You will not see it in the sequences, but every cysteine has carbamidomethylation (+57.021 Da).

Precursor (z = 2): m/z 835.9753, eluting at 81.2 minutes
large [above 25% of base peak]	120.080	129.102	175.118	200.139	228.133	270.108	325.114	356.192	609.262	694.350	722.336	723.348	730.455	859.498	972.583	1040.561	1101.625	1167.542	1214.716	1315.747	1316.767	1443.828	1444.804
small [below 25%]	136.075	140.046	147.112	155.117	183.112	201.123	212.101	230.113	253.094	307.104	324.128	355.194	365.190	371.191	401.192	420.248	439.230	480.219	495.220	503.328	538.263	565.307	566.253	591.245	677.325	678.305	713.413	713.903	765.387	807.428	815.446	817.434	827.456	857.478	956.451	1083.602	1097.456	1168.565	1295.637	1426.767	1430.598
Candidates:
* NLQTLELEQVVTRK	99%
Monoisotopic mass: 1669.9363 Da; Backbone bonds with an ion: 9 of 13; Source protein: Ras GTPase-activating-like protein IQGAP1,Ras GTPase-activating-like protein IQGAP3,Ras GTPase-activating-like protein IQGAP2 (MEDL_30399, A0A8S3S8P5); Stretches of unproven order: N1-L2, Q9-V10, V11-R13
Annotation: 1101.625 is y9 | 1315.747 is y11 | 972.583 is y8 | 859.498 is y7 | 200.139 is a2 | 1443.828 is y12 | 1214.716 is y10 | 730.455 is y6 | 129.102 is y1-18 | 228.133 is b2 | 356.192 is b3 | 201.123 is internal VT | 439.230 is b4-18 | 183.112 is internal VT-18 | 503.328 is y4 | 713.903 is y12-17^2 | 212.101 is internal QT-18 | 713.413 is y12-18^2 | 1083.602 is y9-18 | 371.191 is internal LEQ | 827.456 is prec-17^2 | 147.112 is y1 | 230.113 is internal QT

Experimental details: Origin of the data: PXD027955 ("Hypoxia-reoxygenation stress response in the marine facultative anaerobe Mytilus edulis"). The sample originates from Mytilus edulis. Experimental condition: material: digestive gland mitochondria; extract: phosphoprotein enrichment; treatment: hypoxia-reoxygenation (10 min anoxia, 15 min reoxygenation). The proteins underwent trypsin digestion. The spectra were recorded on Q Exactive.